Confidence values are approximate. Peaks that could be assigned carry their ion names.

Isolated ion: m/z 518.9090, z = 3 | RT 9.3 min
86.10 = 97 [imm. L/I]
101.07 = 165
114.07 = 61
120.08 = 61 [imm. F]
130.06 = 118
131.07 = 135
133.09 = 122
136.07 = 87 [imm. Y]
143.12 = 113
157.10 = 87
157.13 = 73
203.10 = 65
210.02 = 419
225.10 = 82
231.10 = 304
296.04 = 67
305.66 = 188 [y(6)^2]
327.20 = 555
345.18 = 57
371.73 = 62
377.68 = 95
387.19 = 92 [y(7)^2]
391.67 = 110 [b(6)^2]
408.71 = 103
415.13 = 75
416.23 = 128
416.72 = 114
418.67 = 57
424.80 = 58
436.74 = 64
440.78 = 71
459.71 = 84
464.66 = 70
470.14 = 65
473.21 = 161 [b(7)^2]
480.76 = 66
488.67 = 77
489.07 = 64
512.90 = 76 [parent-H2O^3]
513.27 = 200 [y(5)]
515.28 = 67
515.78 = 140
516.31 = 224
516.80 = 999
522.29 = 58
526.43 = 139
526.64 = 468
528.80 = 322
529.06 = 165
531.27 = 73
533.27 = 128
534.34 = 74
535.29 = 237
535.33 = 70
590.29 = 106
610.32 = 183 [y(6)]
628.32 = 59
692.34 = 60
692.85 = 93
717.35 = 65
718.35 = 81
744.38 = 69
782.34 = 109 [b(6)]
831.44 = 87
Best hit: C[+57.0215]FHHSIYPPPGDK
Confidence: 0.85
Calculated monoisotopic mass: 1553.7085 Da | Precursor mass error: -2.2 ppm | Explained intensity: 15% | Cleavages seen: 3 of 12 | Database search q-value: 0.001 | Protein: A-kinase anchoring protein 4 (AKAP4, F6Y5Z4) | Species: Equus caballus | Order taken from the database: C1-I6, P9-K13

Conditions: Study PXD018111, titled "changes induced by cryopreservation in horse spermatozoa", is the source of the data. Sample source (organism): Equus caballus. The sample: material: spermatozoa; method: UHPLC-Q-TOF MS/MS, positive mode. Cleavage enzyme: trypsin. Method used for fragmentation: CID.